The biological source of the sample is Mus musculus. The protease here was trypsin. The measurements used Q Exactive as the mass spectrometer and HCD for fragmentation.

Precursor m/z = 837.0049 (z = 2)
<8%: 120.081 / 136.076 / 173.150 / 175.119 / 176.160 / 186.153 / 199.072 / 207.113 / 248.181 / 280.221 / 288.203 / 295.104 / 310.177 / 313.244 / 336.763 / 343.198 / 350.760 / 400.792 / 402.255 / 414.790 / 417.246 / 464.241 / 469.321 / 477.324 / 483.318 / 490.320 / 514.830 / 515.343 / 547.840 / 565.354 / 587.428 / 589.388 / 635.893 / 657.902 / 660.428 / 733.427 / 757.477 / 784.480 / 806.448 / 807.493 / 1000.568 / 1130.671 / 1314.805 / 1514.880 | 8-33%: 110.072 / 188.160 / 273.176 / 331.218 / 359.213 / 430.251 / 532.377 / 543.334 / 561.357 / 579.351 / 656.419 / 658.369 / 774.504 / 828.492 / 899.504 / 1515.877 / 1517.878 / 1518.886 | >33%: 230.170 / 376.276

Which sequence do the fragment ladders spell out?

Neutral precursor mass: 1671.995 Da, from m/z 837.0049 at charge 2+.

The y ladder begins at 19.018 (water plus a proton) and is read from the C-terminus:
y1 376.276: +357.258 = K(+229.16)
y2 532.377: +156.101 = R
y4 774.504: +242.127 = possibly E + L/I
y(n) 1130.671: +356.167 = residues not identified by this step
y(n) 1314.805: +184.134 = possibly A + L/I
MH+ exceeds the last y ion by 358.20, corresponding to E with the terminal +229.16

b ions in order from the N-terminus, measured from a proton (1.007):
b1 359.213: +358.206 = E with the terminal +229.16
b2 430.251: +71.038 = A
b3 543.334: +113.083 = L/I
b4 656.419: +113.085 = L/I
b5 784.480: +128.061 = Q
b6 899.504: +115.024 = D

Sequence with mass gaps: [TMT6plex]-EALLQD[242.127]RK[TMT6plex]. Mass does not tell L from I, so L stands for either.

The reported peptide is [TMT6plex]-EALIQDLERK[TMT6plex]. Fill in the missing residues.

242.127 Da is LE, whose residues add up to 242.127.
Calculated mass 1671.993 Da; observed 1671.995 Da.

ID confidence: 99%
Annotation:
230.17	cleaved tag
331.22	a1
359.21	b1
376.28	y1
402.26	a2
430.25	b2
515.34	a3
532.38	y2
543.33	b3
656.42	b4
657.90	y9++
757.48	y4-NH3
774.50	y4
784.48	b5
828.49	precursor-NH3++
899.50	b6
1000.57	y6-NH3
1130.67	y7
1314.81	y9